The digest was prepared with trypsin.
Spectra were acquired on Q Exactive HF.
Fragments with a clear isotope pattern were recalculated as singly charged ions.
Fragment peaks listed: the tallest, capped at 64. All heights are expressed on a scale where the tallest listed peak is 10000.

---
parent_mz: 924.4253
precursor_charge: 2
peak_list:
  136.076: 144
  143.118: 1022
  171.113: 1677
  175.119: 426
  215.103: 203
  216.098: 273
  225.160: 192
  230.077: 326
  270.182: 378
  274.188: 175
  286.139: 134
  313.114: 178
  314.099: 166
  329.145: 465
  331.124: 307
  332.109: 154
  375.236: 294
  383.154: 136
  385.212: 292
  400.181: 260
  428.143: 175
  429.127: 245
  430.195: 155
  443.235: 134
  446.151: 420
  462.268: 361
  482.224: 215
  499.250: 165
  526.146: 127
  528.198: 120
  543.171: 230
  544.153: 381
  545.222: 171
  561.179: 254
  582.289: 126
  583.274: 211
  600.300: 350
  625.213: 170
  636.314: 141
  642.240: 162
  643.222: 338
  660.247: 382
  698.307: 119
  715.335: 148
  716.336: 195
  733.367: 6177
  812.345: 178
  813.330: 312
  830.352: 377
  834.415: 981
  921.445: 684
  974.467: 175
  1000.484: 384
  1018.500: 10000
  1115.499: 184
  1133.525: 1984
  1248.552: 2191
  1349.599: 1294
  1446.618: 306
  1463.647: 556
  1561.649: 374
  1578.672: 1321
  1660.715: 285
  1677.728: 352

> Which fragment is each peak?
mz,ion
175.119,y1 +R
274.188,y2 +V
375.236,y3 +T
462.268,y4 +S
636.314,y5 +C(+71.04)
733.367,y6 +P
834.415,y7 +T
921.445,y8 +S
1018.500,y9 +P
1133.525,y10 +D
1248.552,y11 +D
1349.599,y12 +T
1463.647,y13 +N
1578.672,y14 +D
1677.728,y15 +V
171.113,b2 +AV
270.182,b3 +V
385.212,b4 +D
499.250,b5 +N
600.300,b6 +T
830.352,b8 +DD
716.336,y6-NH3
1000.484,y9-H2O
1446.618,y13-NH3
1561.649,y14-NH3
1660.715,y15-NH3
482.224,b5-NH3
582.289,b6-H2O
583.274,b6-NH3
812.345,b8-H2O
813.330,b8-NH3
143.118,a2
215.103,int VD
216.098,int NT
230.077,int DN
286.139,int PST
313.114,int DNT-H2O
314.099,int TDD-H2O
329.145,int VDN
331.124,int DNT
332.109,int TDD
430.195,int VDNT
446.151,int DNTD

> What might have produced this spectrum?
AVVDNTDDPSTPC(+71.04)STVR
Certainty: 90%

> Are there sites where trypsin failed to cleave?
None were missed.

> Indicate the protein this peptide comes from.
OPT oligopeptide transporter (SMACR_03063, A0A8S8ZU29), residues 143 to 159.

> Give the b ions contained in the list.
b2, b3, b4, b5, b6 and b8.